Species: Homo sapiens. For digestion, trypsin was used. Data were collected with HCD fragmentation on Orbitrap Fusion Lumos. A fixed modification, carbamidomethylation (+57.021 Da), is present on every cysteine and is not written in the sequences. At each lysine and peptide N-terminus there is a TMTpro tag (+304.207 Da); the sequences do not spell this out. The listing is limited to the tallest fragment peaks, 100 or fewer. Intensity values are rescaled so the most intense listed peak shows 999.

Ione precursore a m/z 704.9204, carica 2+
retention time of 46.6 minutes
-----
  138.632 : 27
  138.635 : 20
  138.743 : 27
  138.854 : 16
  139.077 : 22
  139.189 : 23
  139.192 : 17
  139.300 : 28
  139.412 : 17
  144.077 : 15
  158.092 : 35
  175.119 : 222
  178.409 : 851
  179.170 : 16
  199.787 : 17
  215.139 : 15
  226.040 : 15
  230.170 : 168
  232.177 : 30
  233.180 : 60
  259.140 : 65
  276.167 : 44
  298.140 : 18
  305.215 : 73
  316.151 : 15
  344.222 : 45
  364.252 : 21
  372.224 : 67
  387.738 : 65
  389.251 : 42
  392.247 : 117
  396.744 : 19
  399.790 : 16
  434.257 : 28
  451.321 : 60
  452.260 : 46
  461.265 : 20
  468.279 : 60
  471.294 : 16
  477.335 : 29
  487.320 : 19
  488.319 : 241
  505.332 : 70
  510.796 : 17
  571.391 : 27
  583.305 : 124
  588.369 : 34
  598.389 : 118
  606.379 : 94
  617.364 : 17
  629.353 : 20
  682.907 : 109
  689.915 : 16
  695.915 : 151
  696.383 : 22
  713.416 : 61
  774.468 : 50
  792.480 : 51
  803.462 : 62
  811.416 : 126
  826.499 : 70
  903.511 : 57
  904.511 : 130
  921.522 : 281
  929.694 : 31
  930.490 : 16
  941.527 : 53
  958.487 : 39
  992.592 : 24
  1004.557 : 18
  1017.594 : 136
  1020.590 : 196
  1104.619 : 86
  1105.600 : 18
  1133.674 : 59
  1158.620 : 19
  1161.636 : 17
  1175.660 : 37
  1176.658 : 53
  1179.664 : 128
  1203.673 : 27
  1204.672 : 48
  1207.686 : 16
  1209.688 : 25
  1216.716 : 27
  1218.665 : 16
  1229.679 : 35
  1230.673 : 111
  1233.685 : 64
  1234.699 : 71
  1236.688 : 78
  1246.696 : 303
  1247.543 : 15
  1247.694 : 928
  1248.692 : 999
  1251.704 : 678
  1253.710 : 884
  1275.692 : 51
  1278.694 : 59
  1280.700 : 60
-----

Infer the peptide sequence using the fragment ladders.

The precursor has m/z 704.9204 and charge 2+, which gives a neutral mass of 1407.826 Da.

Reading from the C-terminal end, the y series starts at water plus a proton (19.018):
y1 175.119: +156.101 = R
y2 276.167: +101.048 = T
y3 389.251: +113.084 = L/I
y4 488.319: +99.068 = V
y5 617.364: +129.045 = E
y(n) 803.462: +186.098 = perhaps W, or S + V (order unknown)
y(n) 904.511: +101.049 = T
y(n) 1017.594: +113.083 = L/I
From the last y ion to the whole peptide (MH+): 391.24 = S with the terminal +304.21

b ions read from the N-terminal end; the starting point is a proton (1.007):
b1 392.247: +391.240 = S with the terminal +304.21
b2 505.332: +113.085 = L/I
b3 606.379: +101.047 = T
b5 792.480: +186.101 = perhaps S + V (order unknown)
b6 921.522: +129.042 = E
b7 1020.590: +99.068 = V
b8 1133.674: +113.084 = L/I
Gap between the last b ion and the whole peptide (MH+, less water): 257.15 = perhaps R + T (order unknown)

Partial sequence: SLT[186.101 Da]EVLTR. L is written for L/I.

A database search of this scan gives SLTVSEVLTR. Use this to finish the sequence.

VS accounts for the 186.101 gap (calc. 186.100).
Peptide mass: 1407.826 Da (calculated).

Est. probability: 99%
Annotated peaks: y1-NH3+ (158.092) | y1+ (175.119) | y2-NH3+ (259.140) | y2+ (276.167) | int(VSE-H2O) (298.140) | whole tag (305.215) | int(VSE) (316.151) | a1+ (364.252) | y3-NH3+ (372.224) | y3+ (389.251) | b1+ (392.247) | y4-NH3+ (471.294) | a2+ (477.335) | b2-H2O+ (487.320) | y4+ (488.319) | b2+ (505.332) | b3-H2O+ (588.369) | b3+ (606.379) | y5+ (617.364) | prec-H2O++ (695.915) | b5-H2O+ (774.468) | b5+ (792.480) | y7+ (803.462) | b6-H2O+ (903.511) | y8+ (904.511) | b6+ (921.522) | a7+ (992.592) | y9+ (1017.594) | b7+ (1020.590) | b8+ (1133.674) | b9-H2O+ (1216.716)